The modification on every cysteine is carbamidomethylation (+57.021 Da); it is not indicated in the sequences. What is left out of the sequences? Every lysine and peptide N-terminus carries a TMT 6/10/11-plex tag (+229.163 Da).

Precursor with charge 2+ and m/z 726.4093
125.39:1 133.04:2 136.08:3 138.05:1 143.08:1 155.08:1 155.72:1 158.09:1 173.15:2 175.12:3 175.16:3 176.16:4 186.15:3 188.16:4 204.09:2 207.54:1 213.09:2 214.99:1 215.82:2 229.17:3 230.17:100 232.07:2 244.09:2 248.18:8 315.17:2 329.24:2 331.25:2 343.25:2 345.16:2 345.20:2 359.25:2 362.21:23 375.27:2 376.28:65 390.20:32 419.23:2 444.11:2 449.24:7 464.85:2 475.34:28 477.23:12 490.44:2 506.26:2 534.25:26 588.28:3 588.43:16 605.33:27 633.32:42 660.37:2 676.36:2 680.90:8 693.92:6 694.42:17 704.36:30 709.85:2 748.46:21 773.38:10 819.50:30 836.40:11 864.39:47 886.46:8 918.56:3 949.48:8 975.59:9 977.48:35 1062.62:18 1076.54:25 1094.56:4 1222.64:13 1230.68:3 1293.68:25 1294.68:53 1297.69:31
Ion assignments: [(376.28, "y(1) +K"), (475.34, "y(2) +V"), (588.43, "y(3) +L"), (748.46, "y(4) +C"), (819.50, "y(5) +A"), (918.56, "y(6) +V"), (975.59, "y(7) +G"), (1062.62, "y(8) +S"), (390.20, "b(1) +C"), (477.23, "b(2) +S"), (534.25, "b(3) +G"), (633.32, "b(4) +V"), (704.36, "b(5) +A"), (864.39, "b(6) +C"), (977.48, "b(7) +L"), (1076.54, "b(8) +V"), (359.25, "y(1)-NH3"), (362.21, "a(1)"), (449.24, "a(2)"), (506.26, "a(3)"), (605.33, "a(4)"), (676.36, "a(5)"), (836.40, "a(6)"), (949.48, "a(7)"), (232.07, "internal AC"), (315.17, "internal SGVA"), (345.16, "internal ACL"), (133.04, "immonium C(cam)"), (230.17, "whole tag")]
Ranking: {"CSGVACLVK": "99%"}
Chemical formula: C56[13C]8H112N14[15N]2O17S2; Share of listed intensity explained: 71%; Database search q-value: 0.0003; Protein match: Actin nucleation-promoting factor WASL (WASL, O00401)

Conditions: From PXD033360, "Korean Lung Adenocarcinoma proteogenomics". Source species: Homo sapiens. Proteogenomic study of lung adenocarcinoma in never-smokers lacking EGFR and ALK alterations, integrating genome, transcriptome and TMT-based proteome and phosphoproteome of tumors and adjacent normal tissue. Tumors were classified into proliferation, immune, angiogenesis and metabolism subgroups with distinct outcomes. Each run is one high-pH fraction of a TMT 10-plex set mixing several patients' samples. Recorded for this sample: material: lung tissue; clinical group: never-smoker lung adenocarcinoma without EGFR or ALK alteration; extract: tryptic peptides, high-pH reversed-phase fraction, global proteome; fraction: 11. Digestion enzyme: trypsin. The measurements used Q Exactive as the mass spectrometer and HCD for fragmentation.